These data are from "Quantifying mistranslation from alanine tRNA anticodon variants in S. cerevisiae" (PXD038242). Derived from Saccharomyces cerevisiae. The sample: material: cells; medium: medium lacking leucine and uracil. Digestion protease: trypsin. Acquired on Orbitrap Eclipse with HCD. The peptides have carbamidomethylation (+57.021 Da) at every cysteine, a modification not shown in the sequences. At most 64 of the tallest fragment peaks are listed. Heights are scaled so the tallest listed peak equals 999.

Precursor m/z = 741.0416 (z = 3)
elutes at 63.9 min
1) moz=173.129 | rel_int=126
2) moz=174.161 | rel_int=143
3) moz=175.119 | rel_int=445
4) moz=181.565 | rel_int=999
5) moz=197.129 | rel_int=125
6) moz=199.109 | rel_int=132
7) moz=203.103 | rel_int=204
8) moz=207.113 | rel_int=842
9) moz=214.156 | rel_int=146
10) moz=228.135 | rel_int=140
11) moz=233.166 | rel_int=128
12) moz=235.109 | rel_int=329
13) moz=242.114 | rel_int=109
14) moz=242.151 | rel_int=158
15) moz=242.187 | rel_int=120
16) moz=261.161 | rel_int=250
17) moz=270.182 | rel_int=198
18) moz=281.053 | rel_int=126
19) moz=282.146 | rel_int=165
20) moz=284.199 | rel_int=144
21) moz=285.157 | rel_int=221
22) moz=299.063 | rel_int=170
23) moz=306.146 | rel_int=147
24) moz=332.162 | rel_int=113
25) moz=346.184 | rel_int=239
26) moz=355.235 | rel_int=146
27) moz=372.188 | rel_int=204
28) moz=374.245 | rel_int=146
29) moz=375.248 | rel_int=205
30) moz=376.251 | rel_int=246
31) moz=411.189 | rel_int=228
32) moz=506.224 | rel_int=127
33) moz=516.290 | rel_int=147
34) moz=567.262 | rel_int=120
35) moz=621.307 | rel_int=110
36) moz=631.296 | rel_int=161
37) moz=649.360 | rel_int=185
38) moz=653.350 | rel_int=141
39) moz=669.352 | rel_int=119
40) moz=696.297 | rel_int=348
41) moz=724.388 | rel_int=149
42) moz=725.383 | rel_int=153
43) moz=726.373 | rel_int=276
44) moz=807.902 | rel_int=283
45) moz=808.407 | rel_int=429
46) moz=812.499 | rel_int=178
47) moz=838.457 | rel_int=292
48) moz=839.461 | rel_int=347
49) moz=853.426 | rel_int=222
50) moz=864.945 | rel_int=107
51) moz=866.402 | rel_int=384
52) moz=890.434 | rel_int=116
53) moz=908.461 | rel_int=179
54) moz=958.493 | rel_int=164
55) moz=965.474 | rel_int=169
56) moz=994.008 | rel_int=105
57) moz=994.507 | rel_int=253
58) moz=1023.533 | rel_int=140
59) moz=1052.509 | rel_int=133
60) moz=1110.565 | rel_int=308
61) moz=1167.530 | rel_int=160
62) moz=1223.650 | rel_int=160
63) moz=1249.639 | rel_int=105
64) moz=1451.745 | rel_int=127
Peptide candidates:
1) SFATSIYNNLSK(ac)EAHK(ac)GNR - highly likely
Modified residues: acetylation on K12 and acetylation on K16
Chemical formula: C96H149N29O32
Calculated mass: 2220.0923 Da
Error: +4.8 ppm
Matched intensity: 38%
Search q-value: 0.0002
From protein: eIF-2-alpha kinase GCN2 (GCN2, P15442)
Location: 1622-1640
Measured neutral mass: 2220.103 Da
Residues the ladder does not order: S1-F2, T4-I6, G17-N18
Explained peaks:
| m/z | ion |
|---|---|
| 175.12 | y1+ |
| 207.11 | a2+ |
| 235.11 | b2+ |
| 306.15 | b3+ |
| 346.18 | y3+ |
| 516.29 | y4+ |
| 653.35 | y5+ |
| 669.35 | y11++ |
| 724.39 | y6+ |
| 726.37 | y12++ |
| 807.90 | y13++ |
| 808.41 | y13++ iso1 |
| 853.43 | y7+ |
| 866.40 | b8-H2O+ |
| 958.49 | y16++ |
| 994.01 | y17++ |
| 1023.53 | y8+ |
| 1110.57 | y9+ |
| 1223.65 | y10+ |
| 1451.75 | y12+ |